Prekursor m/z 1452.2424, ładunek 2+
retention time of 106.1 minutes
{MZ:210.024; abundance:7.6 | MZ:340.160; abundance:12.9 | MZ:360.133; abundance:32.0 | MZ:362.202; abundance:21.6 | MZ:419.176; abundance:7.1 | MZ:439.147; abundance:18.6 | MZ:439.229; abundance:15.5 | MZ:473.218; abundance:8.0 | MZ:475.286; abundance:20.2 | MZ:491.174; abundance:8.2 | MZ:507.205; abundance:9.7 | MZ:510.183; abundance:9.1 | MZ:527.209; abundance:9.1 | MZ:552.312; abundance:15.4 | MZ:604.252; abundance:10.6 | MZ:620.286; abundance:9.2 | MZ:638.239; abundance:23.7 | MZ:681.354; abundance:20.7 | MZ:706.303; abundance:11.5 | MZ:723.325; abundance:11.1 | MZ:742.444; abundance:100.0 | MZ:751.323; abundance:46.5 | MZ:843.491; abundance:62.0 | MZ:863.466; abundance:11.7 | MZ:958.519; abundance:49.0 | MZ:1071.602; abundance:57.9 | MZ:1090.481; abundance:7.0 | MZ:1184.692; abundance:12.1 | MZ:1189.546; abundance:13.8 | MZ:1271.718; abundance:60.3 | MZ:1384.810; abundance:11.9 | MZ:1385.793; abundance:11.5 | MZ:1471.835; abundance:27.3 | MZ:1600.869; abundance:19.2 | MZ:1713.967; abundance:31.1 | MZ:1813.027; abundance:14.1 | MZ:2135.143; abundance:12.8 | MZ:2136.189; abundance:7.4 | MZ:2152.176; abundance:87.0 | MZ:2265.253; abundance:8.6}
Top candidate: FMC[+57.0215]AQLPNQVLESISIIDTPGILSGAK as its M+1 isotope [high, 90%]
Formula: C128H212N32O40S2; Theoretical neutral mass: 2901.4980 Da; Explained intensity: 90%; Backbone bonds with an ion: 17 of 26; Species: Homo sapiens
Ions assigned:
362.202 → y4
475.286 → y5
742.444 → y8
843.491 → y9
958.519 → y10
1071.602 → y11
1184.692 → y12
1271.718 → y13
1384.810 → y14
1471.835 → y15
1600.869 → y16
1713.967 → y17
1813.027 → y18
2152.176 → y21
2265.253 → y22
439.147 → b3
510.183 → b4
638.239 → b5
751.323 → b6
1090.481 → b9
1189.546 → b10
2135.143 → y21-NH3
723.325 → a6
340.160 → internal PNQ
360.133 → internal C[+57.0215]AQ
439.229 → internal PNQV
473.218 → internal C[+57.0215]AQL
491.174 → internal MC[+57.0215]AQ
552.312 → internal PNQVL
681.354 → internal PNQVLE

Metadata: Derived from Homo sapiens. Experimental condition: material: lung tissue; clinical group: adjacent non-malignant lung tissue; method: nanoLC-MS/MS, Q Exactive Plus, data-dependent, label-free. The digesting enzyme was trypsin. Fragmentation by HCD.